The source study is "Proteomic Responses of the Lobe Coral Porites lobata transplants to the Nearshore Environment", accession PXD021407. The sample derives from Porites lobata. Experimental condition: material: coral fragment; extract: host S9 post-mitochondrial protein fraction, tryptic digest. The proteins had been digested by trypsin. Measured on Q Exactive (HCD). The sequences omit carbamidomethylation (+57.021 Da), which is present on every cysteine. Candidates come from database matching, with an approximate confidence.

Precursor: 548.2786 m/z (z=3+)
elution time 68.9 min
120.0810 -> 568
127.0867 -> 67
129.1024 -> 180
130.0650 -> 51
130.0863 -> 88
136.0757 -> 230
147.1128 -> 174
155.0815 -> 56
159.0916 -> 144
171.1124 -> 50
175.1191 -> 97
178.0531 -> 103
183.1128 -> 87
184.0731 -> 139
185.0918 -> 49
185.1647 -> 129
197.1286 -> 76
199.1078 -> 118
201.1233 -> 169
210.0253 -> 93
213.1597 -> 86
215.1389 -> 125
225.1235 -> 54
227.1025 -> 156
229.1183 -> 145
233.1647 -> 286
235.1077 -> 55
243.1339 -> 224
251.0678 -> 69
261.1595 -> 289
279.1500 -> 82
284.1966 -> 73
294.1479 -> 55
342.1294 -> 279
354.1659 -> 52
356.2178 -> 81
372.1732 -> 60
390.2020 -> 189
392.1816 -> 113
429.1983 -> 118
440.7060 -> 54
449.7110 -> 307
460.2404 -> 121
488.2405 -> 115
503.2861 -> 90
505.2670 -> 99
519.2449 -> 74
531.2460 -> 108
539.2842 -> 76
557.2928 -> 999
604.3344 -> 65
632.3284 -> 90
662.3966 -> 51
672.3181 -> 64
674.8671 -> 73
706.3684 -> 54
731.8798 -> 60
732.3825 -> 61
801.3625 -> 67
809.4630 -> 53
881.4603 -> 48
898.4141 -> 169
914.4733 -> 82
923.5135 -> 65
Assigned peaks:
y1	147.1128
y4	460.2404
y5	557.2928
y5^2	279.1500
y6	672.3181
y7	801.3625
y8	898.4141
y8^2	449.7110
b2	261.1595
b3	390.2020
b4	503.2861
b5	632.3284
y1-18	129.1024
y1-17	130.0863
y5-18	539.2842
y7-18^2	392.1816
y8-18^2	440.7060
a2	233.1647
a5	604.3344
internal PS	185.0918
internal PE-28	199.1078
internal LE-28	215.1389
internal LE-18	225.1235
internal PE	227.1025
internal LE	243.1339
internal PED	342.1294
internal ELE-18	354.1659
internal LEL	356.2178
internal ELE	372.1732
Imm-F	120.0810
Interpretation: FLELELPEDPPSEK
Reliability: 99%
Modified residues: none; Theoretical neutral mass: 1641.8138 Da; Error: +0.1 ppm; Intensity explained: 63%; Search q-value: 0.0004; Protein: Uncharacterized protein (PLOB_00044706, A0ABN8PKG7); Location: 19-32; Organism: Porites lobata; Order taken from the database: F1-L2, P11-E13